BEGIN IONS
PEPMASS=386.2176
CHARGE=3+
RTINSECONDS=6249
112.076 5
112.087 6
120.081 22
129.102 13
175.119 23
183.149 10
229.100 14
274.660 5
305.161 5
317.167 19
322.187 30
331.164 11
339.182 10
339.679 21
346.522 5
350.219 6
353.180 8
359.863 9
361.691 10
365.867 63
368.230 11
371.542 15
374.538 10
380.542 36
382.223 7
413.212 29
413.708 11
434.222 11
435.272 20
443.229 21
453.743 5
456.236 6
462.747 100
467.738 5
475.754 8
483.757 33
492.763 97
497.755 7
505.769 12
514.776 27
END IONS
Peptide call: KVTILELFR and a calcium ion in place of two protons (+37.947 Da), position not fixed by the fragments
Chance of being right: 90%
Other contenders: none found
Source protein: Solute carrier family 2, facilitated glucose transporter member 1 (SLC2A1, P27674)
Residues: 256-264
Species: Bos taurus
Neutral mass: 1155.631 Da
Peak identities:
175.12,y1
322.19,y2
435.27,y3
514.78,y8 2+
361.69,b6 2+
305.16,y2-NH3
456.24,y7-H2O 2+
505.77,y8-H2O 2+
353.18,b6-NH3 2+
380.54,p-NH3 3+
112.09,immonium R-NH3
120.08,immonium F

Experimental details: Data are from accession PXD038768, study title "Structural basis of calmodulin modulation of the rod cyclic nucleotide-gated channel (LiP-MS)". Species: Bos taurus. Conditions of this sample: material: rod outer segment membranes. The protease used was trypsin. Peptides were fragmented with HCD and the spectra were recorded on Orbitrap Exploris 480.